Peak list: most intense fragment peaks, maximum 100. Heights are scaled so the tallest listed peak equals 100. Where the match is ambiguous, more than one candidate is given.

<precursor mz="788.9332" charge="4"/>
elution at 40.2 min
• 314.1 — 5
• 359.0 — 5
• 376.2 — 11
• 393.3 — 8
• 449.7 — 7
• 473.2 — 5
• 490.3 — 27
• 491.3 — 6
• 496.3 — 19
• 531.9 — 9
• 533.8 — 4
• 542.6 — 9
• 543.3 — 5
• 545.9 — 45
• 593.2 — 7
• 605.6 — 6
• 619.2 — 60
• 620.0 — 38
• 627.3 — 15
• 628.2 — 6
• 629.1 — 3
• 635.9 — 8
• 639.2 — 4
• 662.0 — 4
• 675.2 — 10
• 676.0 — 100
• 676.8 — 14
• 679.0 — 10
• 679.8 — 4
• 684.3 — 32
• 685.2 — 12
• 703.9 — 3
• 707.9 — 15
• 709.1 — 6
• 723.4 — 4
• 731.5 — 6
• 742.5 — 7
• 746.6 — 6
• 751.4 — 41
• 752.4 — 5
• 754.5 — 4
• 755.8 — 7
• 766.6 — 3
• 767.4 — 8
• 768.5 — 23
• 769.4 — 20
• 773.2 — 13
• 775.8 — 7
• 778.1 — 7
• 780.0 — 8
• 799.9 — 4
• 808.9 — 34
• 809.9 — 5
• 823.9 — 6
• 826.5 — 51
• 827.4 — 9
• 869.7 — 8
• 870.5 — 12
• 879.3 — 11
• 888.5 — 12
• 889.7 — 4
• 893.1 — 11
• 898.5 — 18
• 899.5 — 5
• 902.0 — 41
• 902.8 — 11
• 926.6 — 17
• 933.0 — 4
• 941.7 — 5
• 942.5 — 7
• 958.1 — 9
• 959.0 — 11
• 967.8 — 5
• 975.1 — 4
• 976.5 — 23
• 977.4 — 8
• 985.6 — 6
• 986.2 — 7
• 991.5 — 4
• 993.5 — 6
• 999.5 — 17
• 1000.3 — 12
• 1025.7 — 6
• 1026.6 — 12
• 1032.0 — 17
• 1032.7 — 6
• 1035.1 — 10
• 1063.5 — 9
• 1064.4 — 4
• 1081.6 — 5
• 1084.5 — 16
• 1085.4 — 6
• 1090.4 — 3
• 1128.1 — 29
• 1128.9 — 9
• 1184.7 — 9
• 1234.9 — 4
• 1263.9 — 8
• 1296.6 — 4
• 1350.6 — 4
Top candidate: [TMT6plex]-EK[TMT6plex]FGAVFLWDSGSSVGEITGHNK[TMT6plex] 0.99
Chemical formula: C135[13C]12H225N32[15N]3O41; Calculated mass: 3151.6911 Da; Bond coverage: 17 of 22; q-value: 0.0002; Species: Homo sapiens; Precursor neutral mass: 3151.704 Da; Residues whose order the peaks leave open: E1-A5, G12-S13
Fragment assignments: 376.2 [y1 +K[TMT6plex]]; 490.3 [y2 +N]; 627.3 [y3 +H]; 314.1 [y3 2+]; 684.3 [y4 +G]; 898.5 [y6 +IT]; 449.7 [y6 2+]; 1084.5 [y8 +GE]; 635.9 [y10 2+ +SV]; 707.9 [y12 2+ +GS]; 751.4 [y13 2+ +S]; 808.9 [y14 2+ +D]; 902.0 [y15 2+ +W]; 959.0 [y16 2+ +L]; 1032.0 [y17 2+ +F]; 1081.6 [y18 2+ +V]; 991.5 [b5]; 496.3 [b5 2+]; 545.9 [b6 2+ +V]; 619.2 [b7 2+ +F]; 1350.6 [b8 +L]; 676.0 [b8 2+]; 826.5 [b10 2+ +WD]; 985.6 [b14 2+]; 1035.1 [b15 2+ +V]; 1063.5 [b16 2+ +G]; 1128.1 [b17 2+ +E]; 1184.7 [b18 2+ +I]; 1263.9 [b20 2+ +TG]; 888.5 [b21 3+ +H]; 473.2 [y2-NH3]; 767.4 [y5-H2O]; 893.1 [y15-H2O 2+]; 976.5 [b14-H2O 2+]; 491.3 [y2 M+1]; 628.2 [y3 M+1]; 685.2 [y4 M+1]; 899.5 [y6 M+1]; 1085.4 [y8 M+1]

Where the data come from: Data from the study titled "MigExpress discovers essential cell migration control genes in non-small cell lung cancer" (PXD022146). The sample was sourced from Homo sapiens. Digestion of the proteins employed trypsin. These are CID spectra acquired on Orbitrap Fusion Lumos. The fragment scans are low resolution (about ±0.5 m/z).